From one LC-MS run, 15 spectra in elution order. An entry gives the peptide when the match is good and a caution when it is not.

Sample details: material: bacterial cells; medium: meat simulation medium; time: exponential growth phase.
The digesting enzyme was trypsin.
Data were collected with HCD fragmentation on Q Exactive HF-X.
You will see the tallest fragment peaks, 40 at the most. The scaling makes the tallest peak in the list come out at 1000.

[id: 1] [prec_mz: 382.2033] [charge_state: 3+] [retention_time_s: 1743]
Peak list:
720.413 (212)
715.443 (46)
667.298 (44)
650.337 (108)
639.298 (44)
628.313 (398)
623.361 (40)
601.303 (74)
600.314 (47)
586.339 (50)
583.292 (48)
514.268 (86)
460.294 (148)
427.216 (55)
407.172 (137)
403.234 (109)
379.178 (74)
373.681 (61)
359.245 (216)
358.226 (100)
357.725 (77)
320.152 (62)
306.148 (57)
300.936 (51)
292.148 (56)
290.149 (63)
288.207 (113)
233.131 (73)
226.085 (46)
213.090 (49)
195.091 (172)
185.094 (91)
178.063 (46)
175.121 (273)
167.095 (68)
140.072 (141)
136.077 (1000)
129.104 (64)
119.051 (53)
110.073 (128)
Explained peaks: y1 +R at 175.121 | y2 +L at 288.207 | y3 +A at 359.245 | y4 +T at 460.294 | y5 +Y at 623.361 | y6 +P at 720.413 | b2-18 at 213.090 | b4-18 at 407.172 | b6-18 at 667.298 | int(GH-28) at 167.095 | int(GH) at 195.091 | immonium H at 110.073 | immonium Y at 136.077
Putative peptide: ETGHPYTALR [99%]
Source protein: NmrA family NAD(P)-binding protein (KII88_00450, A0AB35FWK6)
Position in protein: 137-146

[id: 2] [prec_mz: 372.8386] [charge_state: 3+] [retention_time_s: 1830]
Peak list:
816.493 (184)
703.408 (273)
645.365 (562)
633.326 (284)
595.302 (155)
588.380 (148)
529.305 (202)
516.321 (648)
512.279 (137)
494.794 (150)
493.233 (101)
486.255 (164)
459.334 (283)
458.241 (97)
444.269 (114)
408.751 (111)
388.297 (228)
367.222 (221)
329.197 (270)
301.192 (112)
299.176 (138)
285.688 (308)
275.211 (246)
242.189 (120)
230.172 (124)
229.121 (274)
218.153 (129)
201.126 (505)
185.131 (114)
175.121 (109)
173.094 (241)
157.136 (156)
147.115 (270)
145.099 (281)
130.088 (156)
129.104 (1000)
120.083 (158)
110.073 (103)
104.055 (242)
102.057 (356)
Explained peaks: y1 +R at 175.121 | y3 +PG at 329.197 | y4 +E at 458.241 | y5 +H at 595.302 | y8^2 +DFQ at 493.233 | immonium E at 102.057 | immonium M at 104.055 | immonium H at 110.073 | immonium F at 120.083
Putative peptide: MDFQHEPGR [90%]

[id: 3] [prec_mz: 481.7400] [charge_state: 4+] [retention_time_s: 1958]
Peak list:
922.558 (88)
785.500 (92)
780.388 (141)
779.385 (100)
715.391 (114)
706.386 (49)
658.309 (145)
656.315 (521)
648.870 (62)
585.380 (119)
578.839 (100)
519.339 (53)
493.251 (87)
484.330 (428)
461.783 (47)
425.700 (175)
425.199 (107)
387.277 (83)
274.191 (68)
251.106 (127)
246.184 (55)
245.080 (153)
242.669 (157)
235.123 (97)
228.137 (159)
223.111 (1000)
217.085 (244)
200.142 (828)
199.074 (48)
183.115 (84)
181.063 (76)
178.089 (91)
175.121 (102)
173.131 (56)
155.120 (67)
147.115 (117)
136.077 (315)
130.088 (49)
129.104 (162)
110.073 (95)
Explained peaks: y1 +R at 175.121 | y2 +V at 274.191 | y3 +I at 387.277 | y4 +P at 484.330 | y4^2 at 242.669 | y5 +T at 585.380 | y7 +TV at 785.500 | y8 +H at 922.558 | y8^2 at 461.783 | y10^2 +PH at 578.839 | y13^2 +DGT at 715.391 | b2 +SY at 251.106 | y12-18^2 at 648.870 | y13-18^2 at 706.386 | a2 at 223.111 | int(DE-28) at 217.085 | int(PH) at 235.123 | int(DE) at 245.080 | immonium H at 110.073 | immonium Y at 136.077
Putative peptide: SYDEDGTPHHTVTPIVR [99%]
Source protein: Galactose-1-phosphate uridylyltransferase (galT, A0ABS7V252)
Position in protein: 350-366

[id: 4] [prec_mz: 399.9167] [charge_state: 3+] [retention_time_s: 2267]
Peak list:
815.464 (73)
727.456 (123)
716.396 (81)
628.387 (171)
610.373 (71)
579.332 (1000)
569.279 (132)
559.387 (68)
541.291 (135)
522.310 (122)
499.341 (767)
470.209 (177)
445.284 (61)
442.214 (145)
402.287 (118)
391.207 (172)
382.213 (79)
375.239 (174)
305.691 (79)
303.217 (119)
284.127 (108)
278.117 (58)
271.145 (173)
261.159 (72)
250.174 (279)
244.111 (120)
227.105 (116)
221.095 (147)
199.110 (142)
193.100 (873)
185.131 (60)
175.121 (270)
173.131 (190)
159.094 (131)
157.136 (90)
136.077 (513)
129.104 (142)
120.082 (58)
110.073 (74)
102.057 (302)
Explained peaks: y2 +NK at 261.159 | y4 +AI at 445.284 | b5 at 541.291 | y1-18 at 129.104
Putative peptide: TDKPVVLAINK [90%]

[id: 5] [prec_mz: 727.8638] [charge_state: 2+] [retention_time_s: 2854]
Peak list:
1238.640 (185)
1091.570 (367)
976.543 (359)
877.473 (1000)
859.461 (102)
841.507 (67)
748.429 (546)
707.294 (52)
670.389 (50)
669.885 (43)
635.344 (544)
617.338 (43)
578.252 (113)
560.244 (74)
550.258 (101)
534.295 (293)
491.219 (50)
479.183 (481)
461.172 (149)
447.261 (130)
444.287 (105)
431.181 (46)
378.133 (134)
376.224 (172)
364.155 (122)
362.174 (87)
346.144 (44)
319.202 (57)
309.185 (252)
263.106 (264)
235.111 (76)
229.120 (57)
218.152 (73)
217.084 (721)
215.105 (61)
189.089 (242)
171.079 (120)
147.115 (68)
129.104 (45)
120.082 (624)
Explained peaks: y1 +K at 147.115 | y2 +A at 218.152 | y3 +T at 319.202 | y4 +G at 376.224 | y5 +A at 447.261 | y6 +S at 534.295 | y7 +T at 635.344 | y8 +L at 748.429 | y9 +E at 877.473 | y10 +V at 976.543 | y11 +D at 1091.570 | y12 +F at 1238.640 | b2 +TD at 217.084 | b3 +F at 364.155 | b4 +D at 479.183 | b5 +V at 578.252 | b6 +E at 707.294 | y1-18 at 129.104 | y7-18 at 617.338 | y9-18 at 859.461 | b3-18 at 346.144 | b4-18 at 461.172 | b5-18 at 560.244 | a2 at 189.089 | a5 at 550.258 | int(DV) at 215.105 | int(VE) at 229.120 | int(DF-28) at 235.111 | int(DF) at 263.106 | int(FDV) at 362.174 | int(DFD) at 378.133 | int(FDVE) at 491.219 | immonium F at 120.082
Putative peptide: TDFDVELTSAGTAK [99%]

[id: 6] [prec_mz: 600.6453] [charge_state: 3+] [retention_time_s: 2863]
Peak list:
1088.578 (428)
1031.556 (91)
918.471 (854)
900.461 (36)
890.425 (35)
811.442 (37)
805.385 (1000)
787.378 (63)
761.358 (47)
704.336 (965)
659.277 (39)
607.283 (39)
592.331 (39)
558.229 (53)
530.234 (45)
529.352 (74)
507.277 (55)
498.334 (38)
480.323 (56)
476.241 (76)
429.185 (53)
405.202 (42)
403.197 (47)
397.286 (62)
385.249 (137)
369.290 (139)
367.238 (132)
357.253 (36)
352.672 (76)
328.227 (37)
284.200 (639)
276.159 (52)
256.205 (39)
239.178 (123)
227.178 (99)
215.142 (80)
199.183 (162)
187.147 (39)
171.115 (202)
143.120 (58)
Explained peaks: y7 at 890.425 | b7 at 811.442 | precursor^2 at 900.461
Putative peptide: RPMVMPVVMEVNQNR [60%]

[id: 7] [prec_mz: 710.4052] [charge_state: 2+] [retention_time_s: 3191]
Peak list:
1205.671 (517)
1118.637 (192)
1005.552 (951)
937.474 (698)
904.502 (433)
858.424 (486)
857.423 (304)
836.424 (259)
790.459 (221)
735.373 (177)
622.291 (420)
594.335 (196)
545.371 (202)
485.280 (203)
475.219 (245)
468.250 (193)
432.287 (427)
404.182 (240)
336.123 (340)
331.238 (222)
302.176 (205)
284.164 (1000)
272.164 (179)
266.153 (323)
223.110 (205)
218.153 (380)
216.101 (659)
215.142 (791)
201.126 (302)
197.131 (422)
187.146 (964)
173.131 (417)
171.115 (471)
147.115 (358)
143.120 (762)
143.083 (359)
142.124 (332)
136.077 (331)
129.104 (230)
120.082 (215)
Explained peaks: y1 +K at 147.115 | y2 +A at 218.153 | y3 +L at 331.238 | y4 +T at 432.287 | y5 +L at 545.371 | y7 +NM at 790.459 | y8 +N at 904.502 | y9 +T at 1005.552 | y10 +L at 1118.637 | y11 +S at 1205.671 | b2 +LT at 215.142 | b3 +S at 302.176 | y1-18 at 129.104 | y2-17 at 201.126 | y11-18^2 at 594.335 | b2-18 at 197.131 | b3-18 at 284.164 | b8-18 at 857.423 | a2 at 187.146 | int(TN) at 216.101
Putative peptide: LTSLTNNMLTLAK [99%]

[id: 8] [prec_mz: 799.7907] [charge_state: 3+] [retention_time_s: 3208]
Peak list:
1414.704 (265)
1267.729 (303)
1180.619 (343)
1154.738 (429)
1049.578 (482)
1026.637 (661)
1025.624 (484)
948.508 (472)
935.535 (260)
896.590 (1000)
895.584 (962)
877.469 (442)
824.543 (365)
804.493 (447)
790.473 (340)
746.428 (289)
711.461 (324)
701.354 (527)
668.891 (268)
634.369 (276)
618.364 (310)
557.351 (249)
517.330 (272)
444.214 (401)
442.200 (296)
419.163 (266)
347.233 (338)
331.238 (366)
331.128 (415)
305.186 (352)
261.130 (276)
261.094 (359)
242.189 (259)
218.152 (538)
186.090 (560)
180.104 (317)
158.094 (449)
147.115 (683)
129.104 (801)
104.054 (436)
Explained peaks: y6 at 618.364 | y7 +Q at 746.428 | y8 +M at 877.469 | y9 +A at 948.508 | b6 at 711.461 | b7 +L at 824.543 | b8 +A at 895.584 | b12^2 at 668.891 | y1-17 at 158.094 | b6-18^2 at 347.233 | int(PSQE) at 442.200 | immonium M at 104.054
Putative peptide: RTQVLILAPSQELAMQTTAVAR [90%]
Probable second peptide in the scan: GSGELKEPIILELAK, 2+, precursor 798.97. Ions: y1 at 147.115 | y2 at 218.152 | b4 at 331.128 | y3 at 331.238 | b5 at 444.214 | b7 at 701.354 | y8 at 896.590

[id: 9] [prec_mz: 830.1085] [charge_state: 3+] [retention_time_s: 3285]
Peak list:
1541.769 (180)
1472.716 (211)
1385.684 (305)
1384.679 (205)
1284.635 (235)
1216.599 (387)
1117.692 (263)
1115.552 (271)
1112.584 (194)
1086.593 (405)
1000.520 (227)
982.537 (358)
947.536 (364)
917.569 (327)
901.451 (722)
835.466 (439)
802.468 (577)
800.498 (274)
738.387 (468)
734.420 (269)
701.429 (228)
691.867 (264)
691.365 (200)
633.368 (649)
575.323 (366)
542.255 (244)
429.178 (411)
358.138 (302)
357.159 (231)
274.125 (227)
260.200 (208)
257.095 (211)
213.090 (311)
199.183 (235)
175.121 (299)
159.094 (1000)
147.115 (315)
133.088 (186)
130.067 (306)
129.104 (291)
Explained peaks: y1 +R at 175.121 | y5 at 575.323 | y6 +Y at 738.387 | y7 +Y at 901.451 | y8 +V at 1000.520 | y9 +D at 1115.552 | y10 +T at 1216.599 | y13 +PDI at 1541.769 | b7 at 701.429 | b8 +V at 800.498 | b9 +M[Oxidation] at 947.536 | int(PDITD) at 542.255
Putative peptide: KTTTIGVVM[Oxidation]PDITDVYYSELAR [90%]
Probable second peptide in the scan: WSTGDEFTTPEFIK, 2+, precursor 829.40. Ions: y1 at 147.115 | y2 at 260.200 | y5 at 633.368 | y6 at 734.420 | y7 at 835.466 | y8 at 982.537 | y12 at 1384.679

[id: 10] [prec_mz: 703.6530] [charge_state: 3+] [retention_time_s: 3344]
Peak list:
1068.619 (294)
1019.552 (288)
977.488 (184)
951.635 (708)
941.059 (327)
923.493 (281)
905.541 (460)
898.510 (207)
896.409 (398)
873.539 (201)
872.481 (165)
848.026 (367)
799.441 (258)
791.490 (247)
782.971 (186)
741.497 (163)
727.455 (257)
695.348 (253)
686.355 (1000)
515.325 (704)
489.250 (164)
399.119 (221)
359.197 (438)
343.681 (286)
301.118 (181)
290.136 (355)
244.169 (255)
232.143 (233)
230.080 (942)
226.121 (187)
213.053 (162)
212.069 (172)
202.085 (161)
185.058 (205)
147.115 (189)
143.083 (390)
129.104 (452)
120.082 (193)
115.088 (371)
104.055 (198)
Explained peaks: y1 +K at 147.115 | y2 +P at 244.169 | y15^2 at 896.409 | y1-18 at 129.104 | a2 at 290.136 | immonium M at 104.055 | immonium F at 120.082
Putative peptide: MWSAYRDWFDAYDASPK [60%]

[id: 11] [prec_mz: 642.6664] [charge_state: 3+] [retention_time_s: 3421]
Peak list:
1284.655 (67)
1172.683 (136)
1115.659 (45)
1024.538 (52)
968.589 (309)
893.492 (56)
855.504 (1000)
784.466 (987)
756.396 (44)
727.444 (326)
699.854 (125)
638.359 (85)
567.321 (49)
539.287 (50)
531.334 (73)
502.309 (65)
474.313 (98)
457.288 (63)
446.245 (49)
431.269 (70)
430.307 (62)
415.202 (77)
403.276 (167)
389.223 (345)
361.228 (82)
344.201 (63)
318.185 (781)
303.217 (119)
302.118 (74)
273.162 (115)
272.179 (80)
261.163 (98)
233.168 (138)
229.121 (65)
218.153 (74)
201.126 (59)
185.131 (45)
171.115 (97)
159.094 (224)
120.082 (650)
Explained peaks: y2 +KR at 303.217 | y4 +LD at 531.334 | y7 +QAY at 893.492 | y8 +M at 1024.538 | y10 +PY at 1284.655 | y11^2 +N at 699.854 | y12^2 +I at 756.396 | b2 +ID at 229.121 | b3 +W at 415.202 | a2 at 201.126 | immonium W at 159.094
Putative peptide: IDWINPYMQAYLDKR [90%]
Probable second peptide in the scan: IGFLAGPAELVAK, 2+, precursor 643.39. Ions: b2 at 171.115 | y2 at 218.153 | b3 at 318.185 | y4 at 430.307 | b4 at 431.269 | b5 at 502.309 | y7 at 727.444 | y8 at 784.466 | y9 at 855.504 | y10 at 968.589 | y11 at 1115.659 | y12 at 1172.683

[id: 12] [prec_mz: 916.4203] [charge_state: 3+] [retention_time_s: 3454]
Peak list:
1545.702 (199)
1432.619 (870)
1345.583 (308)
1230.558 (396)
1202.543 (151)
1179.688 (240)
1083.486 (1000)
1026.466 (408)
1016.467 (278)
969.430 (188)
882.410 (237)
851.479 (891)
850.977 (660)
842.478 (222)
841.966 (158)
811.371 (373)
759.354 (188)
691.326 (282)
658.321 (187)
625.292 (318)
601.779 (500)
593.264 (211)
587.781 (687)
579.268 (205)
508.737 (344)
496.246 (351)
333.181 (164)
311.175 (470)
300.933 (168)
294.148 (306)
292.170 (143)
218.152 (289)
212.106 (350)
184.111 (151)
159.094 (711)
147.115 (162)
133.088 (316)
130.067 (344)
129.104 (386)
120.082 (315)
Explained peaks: y1 +K at 147.115 | y2 +A at 218.152 | y3 +D at 333.181 | y4 +Y at 496.246 | y5 +E at 625.292 | y6 +W at 811.371 | y7 +A at 882.410 | y9 +GS at 1026.466 | y10 +G at 1083.486 | y11 +F at 1230.558 | y12 +D at 1345.583 | y13 +S at 1432.619 | y14 +L at 1545.702 | b7 at 691.326 | b10 +PNN at 1016.467 | b10^2 at 508.737 | b11 +W at 1202.543 | b11^2 at 601.779 | b12^2 +L at 658.321 | b14^2 +SD at 759.354 | y1-18 at 129.104 | b3-18 at 294.148 | b11-17^2 at 593.264 | int(PN-28) at 184.111 | int(PN) at 212.106 | int(PVN) at 311.175 | immonium F at 120.082 | immonium W at 159.094
Putative peptide: DPVNGHAPNNWLSDFGGSAWEYDAK [99%]

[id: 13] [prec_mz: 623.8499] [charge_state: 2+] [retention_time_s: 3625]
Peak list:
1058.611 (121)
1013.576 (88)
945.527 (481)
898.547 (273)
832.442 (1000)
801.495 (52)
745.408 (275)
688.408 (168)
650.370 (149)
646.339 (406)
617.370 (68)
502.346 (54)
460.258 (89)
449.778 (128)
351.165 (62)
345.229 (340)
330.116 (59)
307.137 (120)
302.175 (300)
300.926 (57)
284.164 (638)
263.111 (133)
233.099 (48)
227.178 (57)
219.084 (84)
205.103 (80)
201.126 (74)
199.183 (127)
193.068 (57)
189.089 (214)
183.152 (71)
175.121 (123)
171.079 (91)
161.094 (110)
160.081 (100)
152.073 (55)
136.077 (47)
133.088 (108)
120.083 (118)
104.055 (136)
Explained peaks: y1 +R at 175.121 | y3 +GL at 345.229 | y4 +D at 460.258 | y5 +W at 646.339 | y6 +V at 745.408 | y7 +S at 832.442 | y8 +L at 945.527 | y9 +L at 1058.611 | b2 +TS at 189.089 | b3 +L at 302.175 | b2-18 at 171.079 | b3-18 at 284.164 | a2 at 161.094 | int(LL-28) at 199.183 | int(SL) at 201.126 | int(LL) at 227.178
Putative peptide: TSLLSVWDGLR [99%]

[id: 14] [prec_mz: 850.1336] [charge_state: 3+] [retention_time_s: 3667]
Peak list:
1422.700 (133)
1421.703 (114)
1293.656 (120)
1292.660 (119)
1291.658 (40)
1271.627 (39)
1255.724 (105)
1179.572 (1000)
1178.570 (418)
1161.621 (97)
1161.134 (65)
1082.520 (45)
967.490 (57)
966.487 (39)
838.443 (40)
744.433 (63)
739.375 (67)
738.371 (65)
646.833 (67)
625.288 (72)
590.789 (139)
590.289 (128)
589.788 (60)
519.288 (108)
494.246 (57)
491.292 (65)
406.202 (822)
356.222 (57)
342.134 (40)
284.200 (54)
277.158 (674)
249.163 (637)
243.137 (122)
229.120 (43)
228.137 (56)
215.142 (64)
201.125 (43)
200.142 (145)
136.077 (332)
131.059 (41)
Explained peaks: b2 +NI at 228.137 | a2 at 200.142
Putative peptide: NITFGDTRPITVEINILDFNQK [45%]; else PDLSAHLVGQQIAGDLERRVAFR [5%]

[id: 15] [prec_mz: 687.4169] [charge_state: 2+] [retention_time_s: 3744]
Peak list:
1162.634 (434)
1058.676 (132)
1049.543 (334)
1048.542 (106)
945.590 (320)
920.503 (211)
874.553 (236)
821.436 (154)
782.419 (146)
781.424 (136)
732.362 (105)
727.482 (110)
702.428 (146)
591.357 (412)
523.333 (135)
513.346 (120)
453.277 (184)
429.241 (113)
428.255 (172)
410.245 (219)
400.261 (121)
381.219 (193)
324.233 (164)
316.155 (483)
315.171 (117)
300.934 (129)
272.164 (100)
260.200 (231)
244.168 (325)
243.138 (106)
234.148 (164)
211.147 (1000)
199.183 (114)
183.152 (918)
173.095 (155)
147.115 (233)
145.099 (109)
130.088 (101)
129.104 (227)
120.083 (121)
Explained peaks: y1 +K at 147.115 | y2 +P at 244.168 | y6 at 727.482 | y7 +F at 874.553 | y8 +A at 945.590 | y9 +L at 1058.676 | b3 +SDI at 316.155 | b4 +L at 429.241 | y1-18 at 129.104 | y1-17 at 130.088 | immonium F at 120.083
Putative peptide: SDILAFLEKLPK [99%]